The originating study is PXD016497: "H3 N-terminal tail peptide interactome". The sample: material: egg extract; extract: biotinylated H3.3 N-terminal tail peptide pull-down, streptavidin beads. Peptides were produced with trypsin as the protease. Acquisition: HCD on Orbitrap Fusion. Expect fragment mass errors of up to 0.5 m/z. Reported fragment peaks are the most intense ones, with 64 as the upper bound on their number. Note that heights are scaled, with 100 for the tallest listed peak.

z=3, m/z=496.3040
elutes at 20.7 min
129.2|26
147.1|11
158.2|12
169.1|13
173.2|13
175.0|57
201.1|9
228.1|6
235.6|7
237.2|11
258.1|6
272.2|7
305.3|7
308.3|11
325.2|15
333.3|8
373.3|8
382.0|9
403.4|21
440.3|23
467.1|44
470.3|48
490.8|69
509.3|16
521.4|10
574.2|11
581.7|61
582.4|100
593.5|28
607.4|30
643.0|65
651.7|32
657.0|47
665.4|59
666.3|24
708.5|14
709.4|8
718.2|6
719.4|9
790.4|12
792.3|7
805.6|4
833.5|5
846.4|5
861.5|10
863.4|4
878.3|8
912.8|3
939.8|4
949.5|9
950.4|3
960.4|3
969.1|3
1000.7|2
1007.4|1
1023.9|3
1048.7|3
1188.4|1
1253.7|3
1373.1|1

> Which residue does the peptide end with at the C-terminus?
That is arginine (R).

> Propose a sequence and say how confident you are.
APRPVSGPVRPVVR - 99%

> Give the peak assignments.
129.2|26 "n/a"
147.1|11 "n/a"
158.2|12 "y1-NH3+"
169.1|13 "b2+"
173.2|13 "n/a"
175.0|57 "y1+"
201.1|9 "n/a"
228.1|6 "n/a"
235.6|7 "y4++"
237.2|11 "n/a"
258.1|6 "n/a"
272.2|7 "n/a"
305.3|7 "n/a"
308.3|11 "b3-NH3+"
325.2|15 "b3+"
333.3|8 "b7++"
373.3|8 "y3+"
382.0|9 "b8++"
403.4|21 "n/a"
440.3|23 "y8++"
467.1|44 "n/a"
470.3|48 "y4+"
490.8|69 "n/a"
509.3|16 "b10++"
521.4|10 "b5+"
574.2|11 "n/a"
581.7|61 "y11++"
582.4|100 "n/a"
593.5|28 "n/a"
607.4|30 "b12++"
643.0|65 "n/a"
651.7|32 "n/a"
657.0|47 "b13++"
665.4|59 "b7+"
666.3|24 "b7+ 13C"
708.5|14 "y13++ or y6-NH3+"
709.4|8 "n/a"
718.2|6 "n/a"
719.4|9 "n/a"
790.4|12 "n/a"
792.3|7 "n/a"
805.6|4 "y7-NH3+"
833.5|5 "n/a"
846.4|5 "n/a"
861.5|10 "b9+"
863.4|4 "n/a"
878.3|8 "n/a"
912.8|3 "n/a"
939.8|4 "n/a"
949.5|9 "n/a"
950.4|3 "n/a"
960.4|3 "n/a"
969.1|3 "n/a"
1000.7|2 "n/a"
1007.4|1 "n/a"
1023.9|3 "n/a"
1048.7|3 "y10-NH3+"
1188.4|1 "n/a"
1253.7|3 "n/a"
1373.1|1 "n/a"

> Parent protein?
60S ribosomal protein L13 (LOC121393045, A0A8J1MYL8), residues 47 to 60; number of other genes with the same peptide: 3.

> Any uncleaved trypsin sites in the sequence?
No missed cleavages.

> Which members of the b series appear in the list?
b2, b3, b5, b7, b8, b9, b10, b12 and b13.